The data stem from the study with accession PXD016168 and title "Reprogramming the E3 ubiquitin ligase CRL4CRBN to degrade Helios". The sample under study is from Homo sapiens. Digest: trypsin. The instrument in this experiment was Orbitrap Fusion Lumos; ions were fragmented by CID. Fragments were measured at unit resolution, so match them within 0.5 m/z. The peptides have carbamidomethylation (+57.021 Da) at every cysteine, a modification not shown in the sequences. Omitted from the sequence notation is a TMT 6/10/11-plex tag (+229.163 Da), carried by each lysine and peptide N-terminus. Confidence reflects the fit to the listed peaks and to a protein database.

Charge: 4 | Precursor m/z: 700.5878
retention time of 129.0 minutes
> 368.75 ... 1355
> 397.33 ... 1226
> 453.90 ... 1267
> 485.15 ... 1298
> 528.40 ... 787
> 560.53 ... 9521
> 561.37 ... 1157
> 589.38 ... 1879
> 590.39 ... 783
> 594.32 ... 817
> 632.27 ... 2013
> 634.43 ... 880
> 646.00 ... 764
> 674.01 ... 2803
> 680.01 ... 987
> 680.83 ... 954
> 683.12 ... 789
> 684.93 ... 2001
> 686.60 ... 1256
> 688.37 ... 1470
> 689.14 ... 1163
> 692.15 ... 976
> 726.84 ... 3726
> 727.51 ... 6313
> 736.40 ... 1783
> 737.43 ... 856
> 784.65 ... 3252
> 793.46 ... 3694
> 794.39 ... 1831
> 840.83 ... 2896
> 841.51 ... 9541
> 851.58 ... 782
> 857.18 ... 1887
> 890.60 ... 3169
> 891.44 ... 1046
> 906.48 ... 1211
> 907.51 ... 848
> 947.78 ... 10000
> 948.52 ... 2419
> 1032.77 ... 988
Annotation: 485.15: y12+++, 560.53: b8++, 589.38: b3, 590.39: b3 isotope, 594.32: y15+++, 632.27: y16+++, 726.84: y12++, 736.40: b4, 737.43: b4 isotope, 784.65: y13++, 793.46: b5, 794.39: b5 isotope, 840.83: y14++, 890.60: y15++, 906.48: b6, 907.51: b6 isotope, 947.78: y16++, 1032.77: y18++
Sequences that fit:
- EMVM[Oxidation]GLNVLDPHTSHSWLCDGR (likely, 65%)
- EM[Oxidation]VMGLNVLDPHTSHSWLCDGR (long shot, 35%)
These differ only in where the modification sits.
Measured neutral mass: 2798.322 Da